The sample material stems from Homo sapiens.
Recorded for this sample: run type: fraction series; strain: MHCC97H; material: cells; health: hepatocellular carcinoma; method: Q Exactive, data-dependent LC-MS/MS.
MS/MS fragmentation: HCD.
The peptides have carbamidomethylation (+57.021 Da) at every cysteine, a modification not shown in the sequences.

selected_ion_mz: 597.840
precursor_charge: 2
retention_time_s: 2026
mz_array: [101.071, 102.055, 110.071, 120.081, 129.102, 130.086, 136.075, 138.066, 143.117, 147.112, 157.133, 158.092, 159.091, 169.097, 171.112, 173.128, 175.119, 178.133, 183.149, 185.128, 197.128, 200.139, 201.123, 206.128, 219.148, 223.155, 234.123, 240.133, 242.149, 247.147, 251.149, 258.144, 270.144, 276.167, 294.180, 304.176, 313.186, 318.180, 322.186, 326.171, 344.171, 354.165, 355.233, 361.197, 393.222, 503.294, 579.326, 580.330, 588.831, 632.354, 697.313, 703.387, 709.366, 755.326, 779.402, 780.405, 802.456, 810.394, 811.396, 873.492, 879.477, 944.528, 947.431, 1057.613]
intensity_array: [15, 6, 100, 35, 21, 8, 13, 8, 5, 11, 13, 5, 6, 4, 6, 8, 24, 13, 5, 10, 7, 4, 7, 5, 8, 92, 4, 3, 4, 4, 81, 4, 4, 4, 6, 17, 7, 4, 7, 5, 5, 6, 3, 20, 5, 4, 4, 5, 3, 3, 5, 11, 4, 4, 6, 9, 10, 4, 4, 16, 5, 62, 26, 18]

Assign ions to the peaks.
175.119 y1
361.197 y2
632.354 y5
703.387 y6
802.456 y7
873.492 y8
944.528 y9
1057.613 y10
251.149 b2
322.186 b3
393.222 b4
158.092 y1-NH3
344.171 y2-NH3
304.176 b3-H2O
223.155 a2
588.831 prec-H2O(2+)
143.117 internal AV-CO
157.133 internal LA-CO
171.112 internal AV
185.128 internal LA
240.133 internal VAS-H2O
242.149 internal AAV
258.144 internal VAS
313.186 internal AAVA
355.233 internal LAAV
110.071 imm H
159.091 imm W

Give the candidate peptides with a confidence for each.
HLAAVASALWR (confidence 0.99)

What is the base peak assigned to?
m/z 110.071 is due to imm H, that is, the immonium ion of histidine.

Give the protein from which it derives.
Protein MMS22-like (MMS22L, Q6ZRQ5), residues 709 to 719.

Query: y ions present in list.
y1, y2, y5, y6, y7, y8, y9 and y10.